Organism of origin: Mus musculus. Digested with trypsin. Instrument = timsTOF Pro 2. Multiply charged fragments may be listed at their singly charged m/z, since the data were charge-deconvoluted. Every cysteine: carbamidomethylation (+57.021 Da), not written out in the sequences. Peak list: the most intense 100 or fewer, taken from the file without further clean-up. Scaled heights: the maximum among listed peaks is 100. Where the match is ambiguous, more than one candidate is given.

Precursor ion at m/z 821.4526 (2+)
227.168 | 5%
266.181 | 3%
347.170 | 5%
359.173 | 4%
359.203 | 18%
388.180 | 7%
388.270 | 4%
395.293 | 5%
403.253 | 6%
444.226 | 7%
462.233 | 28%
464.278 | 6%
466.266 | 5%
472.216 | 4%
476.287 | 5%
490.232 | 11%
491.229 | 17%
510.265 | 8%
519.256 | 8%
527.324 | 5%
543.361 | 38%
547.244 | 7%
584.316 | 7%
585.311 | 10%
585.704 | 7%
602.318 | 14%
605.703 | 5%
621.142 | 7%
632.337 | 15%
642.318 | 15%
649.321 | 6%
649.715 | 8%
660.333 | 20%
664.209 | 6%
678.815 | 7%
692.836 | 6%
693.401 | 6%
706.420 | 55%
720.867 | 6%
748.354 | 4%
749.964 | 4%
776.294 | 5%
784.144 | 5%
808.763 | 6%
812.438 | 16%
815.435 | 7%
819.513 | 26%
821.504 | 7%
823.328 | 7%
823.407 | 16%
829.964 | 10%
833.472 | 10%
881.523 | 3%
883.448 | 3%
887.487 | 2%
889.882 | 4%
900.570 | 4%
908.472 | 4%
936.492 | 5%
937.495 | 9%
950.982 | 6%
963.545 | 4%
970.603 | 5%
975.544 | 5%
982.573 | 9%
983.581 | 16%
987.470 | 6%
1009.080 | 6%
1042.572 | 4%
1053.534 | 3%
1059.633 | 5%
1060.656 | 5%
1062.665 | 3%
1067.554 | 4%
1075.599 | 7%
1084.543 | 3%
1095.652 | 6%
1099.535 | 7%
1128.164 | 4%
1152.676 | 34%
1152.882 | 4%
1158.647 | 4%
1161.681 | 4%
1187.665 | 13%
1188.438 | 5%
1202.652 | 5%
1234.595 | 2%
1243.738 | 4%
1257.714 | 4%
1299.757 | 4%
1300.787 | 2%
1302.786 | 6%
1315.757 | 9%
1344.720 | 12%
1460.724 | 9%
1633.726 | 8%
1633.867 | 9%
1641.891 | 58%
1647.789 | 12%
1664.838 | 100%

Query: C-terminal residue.
Arginine (R).

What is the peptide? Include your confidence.
GLDGFGLYLYGVVLR
Estimated confidence: secure

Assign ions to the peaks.
  462.233 a5
  472.216 b5-H2O
  490.232 b5
  519.256 a6
  543.361 y5
  547.244 b6
  632.337 a7
  642.318 b7-H2O
  660.333 b7
  706.420 y6
  812.438 p-H2O^2
  819.513 y7
  823.407 b8
  936.492 b9
  982.573 y8
  1095.652 y9
  1099.535 b10
  1152.676 y10
  1299.757 y11
  1641.891 p

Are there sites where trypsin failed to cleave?
There are none.

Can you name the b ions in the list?
b5, b6, b7, b8, b9 and b10.

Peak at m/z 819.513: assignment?
At m/z 819.513 the ion is y7, which denotes the last 7 residues (LYGVVLR), charge 1+.

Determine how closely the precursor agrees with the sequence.
Compared with the calculated m/z (821.4536), the error amounts to -1.2 ppm.